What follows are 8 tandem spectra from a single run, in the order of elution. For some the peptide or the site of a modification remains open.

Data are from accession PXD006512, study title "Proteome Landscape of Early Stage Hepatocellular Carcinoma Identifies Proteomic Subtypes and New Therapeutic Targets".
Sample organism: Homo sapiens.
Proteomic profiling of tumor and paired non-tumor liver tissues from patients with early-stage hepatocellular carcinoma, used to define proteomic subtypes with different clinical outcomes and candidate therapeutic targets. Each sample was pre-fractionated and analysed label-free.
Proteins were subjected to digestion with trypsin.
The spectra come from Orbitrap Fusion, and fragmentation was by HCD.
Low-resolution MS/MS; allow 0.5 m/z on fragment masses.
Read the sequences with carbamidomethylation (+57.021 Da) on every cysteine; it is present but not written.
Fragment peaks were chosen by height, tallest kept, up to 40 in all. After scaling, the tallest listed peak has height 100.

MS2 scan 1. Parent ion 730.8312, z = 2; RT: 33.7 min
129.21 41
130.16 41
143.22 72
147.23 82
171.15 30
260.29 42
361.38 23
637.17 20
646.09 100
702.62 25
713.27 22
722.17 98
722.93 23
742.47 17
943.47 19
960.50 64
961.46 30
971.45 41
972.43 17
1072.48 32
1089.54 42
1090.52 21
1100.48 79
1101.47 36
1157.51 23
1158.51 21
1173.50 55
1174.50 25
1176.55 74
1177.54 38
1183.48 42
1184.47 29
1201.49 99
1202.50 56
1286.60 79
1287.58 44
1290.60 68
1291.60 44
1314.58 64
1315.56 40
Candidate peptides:
- GLNSESMTEETLK with a sodium ion in place of a proton (+21.982 Da) (unlocalised) (fairly high, 90%)
Protein: Carbamoyl-phosphate synthase [ammonia], mitochondrial (CPS1, P31327); Taxon: Homo sapiens
Interpreted peaks: 646.09 is y11++, 1201.49 is b11+, 722.17 is precursor-H2O++, 147.23 is y1+, 1100.48 is b10+, 1176.55 is y10+, 143.22 is a2+, 1290.60 is y11+, 960.50 is y8+, 1314.58 is b12+, 1202.50 is b11+ isotope, 1291.60 is y11+ isotope, 260.29 is y2+, 1089.54 is y9+, 1183.48 is b11-H2O+, 130.16 is y1-NH3+, 129.21 is y1-H2O+, 971.45 is b9+, 1315.56 is b12+ isotope, 1177.54 is y10+ isotope, 1101.47 is b10+ isotope, 961.46 is y8+ isotope, 171.15 is b2+, 702.62 is y12++, 361.38 is y3+, 1090.52 is y9+ isotope, 943.47 is y8-NH3+ or a9+, 742.47 is y6+, 972.43 is b9+ isotope

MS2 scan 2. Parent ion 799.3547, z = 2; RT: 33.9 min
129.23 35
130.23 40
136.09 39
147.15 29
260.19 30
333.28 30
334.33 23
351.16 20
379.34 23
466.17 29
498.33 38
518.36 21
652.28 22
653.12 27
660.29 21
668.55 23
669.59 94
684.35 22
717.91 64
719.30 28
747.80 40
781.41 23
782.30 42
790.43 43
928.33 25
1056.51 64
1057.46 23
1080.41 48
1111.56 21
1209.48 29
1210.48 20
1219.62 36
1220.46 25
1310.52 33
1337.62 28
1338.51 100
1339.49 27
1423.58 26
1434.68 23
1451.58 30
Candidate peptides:
- YSGAYGASVSDEELK and a sodium ion in place of a proton (+21.982 Da), position not fixed by the fragments (fairly high, 90%)
Protein: MICOS complex subunit MIC19 (CHCHD3, Q9NX63); Taxon: Homo sapiens
Interpreted peaks: 1338.51 is b13+, 1056.51 is y10+, 717.91 is y14++, 1080.41 is b11+, 790.43 is precursor-H2O++, 1219.62 is y11+, 260.19 is y2+, 1451.58 is b14+, 1209.48 is b12+, 147.15 is y1+, 1339.49 is b13+ isotope, 1423.58 is a14+, 928.33 is y8+, 1220.46 is y11+ isotope, 1434.68 is y14+, 379.34 is b4+, 1057.46 is y10+ isotope, 652.28 is b7-H2O+, 518.36 is y4+, 1210.48 is b12+ isotope, 351.16 is a4+

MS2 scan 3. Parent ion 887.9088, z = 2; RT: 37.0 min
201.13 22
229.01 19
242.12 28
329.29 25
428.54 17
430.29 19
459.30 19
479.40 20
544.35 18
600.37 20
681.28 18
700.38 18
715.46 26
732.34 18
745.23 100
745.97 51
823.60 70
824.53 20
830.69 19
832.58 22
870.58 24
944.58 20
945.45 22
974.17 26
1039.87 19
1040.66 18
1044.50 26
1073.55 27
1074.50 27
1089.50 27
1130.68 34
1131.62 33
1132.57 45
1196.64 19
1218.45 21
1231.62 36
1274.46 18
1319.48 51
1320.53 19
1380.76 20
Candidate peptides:
- ALDSNSLEN(+0.98)DDLSAPGR (medium, 70%)
- ALDSN(+0.98)SLENDDLSAPGR (very low, 15%)
Positional isomers that this scan does not fully resolve.
Protein: Leucine-rich repeat flightless-interacting protein 1 (LRRFIP1, Q32MZ4); Taxon: Homo sapiens
Interpreted peaks (top candidate): 1074.50 is y10+, 715.46 is y7+, 329.29 is y3+, 945.45 is y9+ or b9+, 600.37 is y6+, 1274.46 is y12+

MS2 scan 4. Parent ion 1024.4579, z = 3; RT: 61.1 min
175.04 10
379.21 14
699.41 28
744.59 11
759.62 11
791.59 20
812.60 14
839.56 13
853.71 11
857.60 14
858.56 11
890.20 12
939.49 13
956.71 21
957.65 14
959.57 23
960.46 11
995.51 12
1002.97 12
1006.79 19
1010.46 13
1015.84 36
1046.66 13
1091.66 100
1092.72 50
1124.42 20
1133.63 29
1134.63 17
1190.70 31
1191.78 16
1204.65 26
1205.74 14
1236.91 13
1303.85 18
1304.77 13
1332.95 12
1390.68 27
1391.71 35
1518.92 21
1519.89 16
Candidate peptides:
- GAMM(+15.99)GCSNPHPHCQVWASSFLPDIAQR picked at isotope +1 (low, 60%)
- GAM(+15.99)MGCSNPHPHCQVWASSFLPDIAQR picked at isotope +1 (very low, 35%)
Positional isomers that this scan does not fully resolve.
Protein: Galactose-1-phosphate uridylyltransferase (GALT, P07902); Taxon: Homo sapiens
Interpreted peaks (top candidate): 1133.63 is y10+, 699.41 is y6+, 1390.68 is y12+, 1204.65 is y11+, 959.57 is y8+, 791.59 is b14++ or b21+++, 1006.79 is y17++, 1134.63 is y10+ isotope, 1205.74 is y11+ isotope, 379.21 is a4+, 812.60 is y7+, 1046.66 is y9+, 1332.95 is y23++, 960.46 is y8+ isotope, 175.04 is y1+

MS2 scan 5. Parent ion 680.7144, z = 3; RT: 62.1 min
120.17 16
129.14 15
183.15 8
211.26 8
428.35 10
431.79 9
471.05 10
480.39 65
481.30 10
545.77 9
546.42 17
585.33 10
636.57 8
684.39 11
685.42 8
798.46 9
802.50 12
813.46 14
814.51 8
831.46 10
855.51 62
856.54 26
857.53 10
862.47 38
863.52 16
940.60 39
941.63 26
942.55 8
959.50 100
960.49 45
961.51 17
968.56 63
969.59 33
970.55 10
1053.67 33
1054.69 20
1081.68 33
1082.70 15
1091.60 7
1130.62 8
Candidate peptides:
- FVNRPALGILPPENFVEK (fairly high, 90%)
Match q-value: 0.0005; Protein: 4-aminobutyrate aminotransferase, mitochondrial (ABAT, P80404); Taxon: Homo sapiens
Interpreted peaks: 959.50 is y8+, 480.39 is y8++, 968.56 is b9+, 855.51 is b8+, 960.49 is y8+ isotope, 862.47 is y7+, 969.59 is b9+ isotope, 1081.68 is b10+, 856.54 is b8+ isotope, 863.52 is y7+ isotope, 120.17 is F immonium, 129.14 is y1-H2O+, 1082.70 is b10+ isotope, 428.35 is b8++, 831.46 is y15-H2O++, 431.79 is y7++, 798.46 is b7+, 685.42 is b6+

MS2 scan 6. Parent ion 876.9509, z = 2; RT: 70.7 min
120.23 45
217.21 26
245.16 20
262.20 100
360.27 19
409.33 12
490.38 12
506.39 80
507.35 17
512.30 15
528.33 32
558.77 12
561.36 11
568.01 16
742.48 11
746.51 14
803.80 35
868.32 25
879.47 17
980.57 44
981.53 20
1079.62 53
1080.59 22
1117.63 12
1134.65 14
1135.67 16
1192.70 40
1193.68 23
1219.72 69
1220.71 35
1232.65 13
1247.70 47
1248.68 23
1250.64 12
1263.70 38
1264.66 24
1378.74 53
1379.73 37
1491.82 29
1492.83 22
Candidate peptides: no peptide assigned

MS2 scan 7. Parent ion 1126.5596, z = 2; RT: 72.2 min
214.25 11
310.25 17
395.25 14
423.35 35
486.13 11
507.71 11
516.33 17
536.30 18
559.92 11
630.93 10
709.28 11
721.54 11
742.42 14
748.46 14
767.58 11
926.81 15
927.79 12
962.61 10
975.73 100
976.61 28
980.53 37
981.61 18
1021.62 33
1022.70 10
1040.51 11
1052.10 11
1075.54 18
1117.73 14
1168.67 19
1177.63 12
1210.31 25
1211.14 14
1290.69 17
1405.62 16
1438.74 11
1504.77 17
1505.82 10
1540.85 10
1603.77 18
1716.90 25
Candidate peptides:
- HGDIILVVDNTFMSPYFQR (high, 99%)
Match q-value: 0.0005; Protein: Cystathionine gamma-lyase (CTH, P32929); Taxon: Homo sapiens
Interpreted peaks: 975.73 is b17++, 423.35 is b4+, 1716.90 is y14+, 1603.77 is y13+, 536.30 is b5+, 1075.54 is y8+, 1290.69 is y10+, 310.25 is b3+, 1504.77 is y12+, 1405.62 is y11+, 395.25 is a4+, 748.46 is b7+, 1117.73 is precursor-H2O++, 1177.63 is b11+, 1438.74 is b13-NH3+, 962.61 is b9+, 1505.82 is y12+ isotope

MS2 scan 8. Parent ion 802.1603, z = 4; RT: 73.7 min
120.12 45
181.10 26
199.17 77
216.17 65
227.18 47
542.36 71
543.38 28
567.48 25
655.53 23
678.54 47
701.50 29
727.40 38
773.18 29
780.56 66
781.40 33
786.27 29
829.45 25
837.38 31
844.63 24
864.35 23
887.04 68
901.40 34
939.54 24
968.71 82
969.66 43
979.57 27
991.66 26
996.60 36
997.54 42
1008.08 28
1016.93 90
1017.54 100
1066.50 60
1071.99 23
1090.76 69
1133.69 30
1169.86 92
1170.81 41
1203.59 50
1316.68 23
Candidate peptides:
- SQSSN(+0.98)DTFPTAMHIAAAIEVHEVLLPGLQK (medium, 70%)
Interpreted peaks: 1169.86 is y22++, 968.71 is y27+++, 542.36 is y5+, 780.56 is b22+++ or y22+++, 216.17 is b2+, 1066.50 is b10+, 120.12 is F immonium, 997.54 is y28+++, 996.60 is y9+, 901.40 is y17++ or y25+++, 1133.69 is y10+, 786.27 is b15-H2O++, 543.38 is y5+ isotope, 979.57 is y9-NH3+, 991.66 is y28-H2O+++, 829.45 is y23+++, 567.48 is y10++, 844.63 is y16++, 939.54 is y26+++, 655.53 is y6+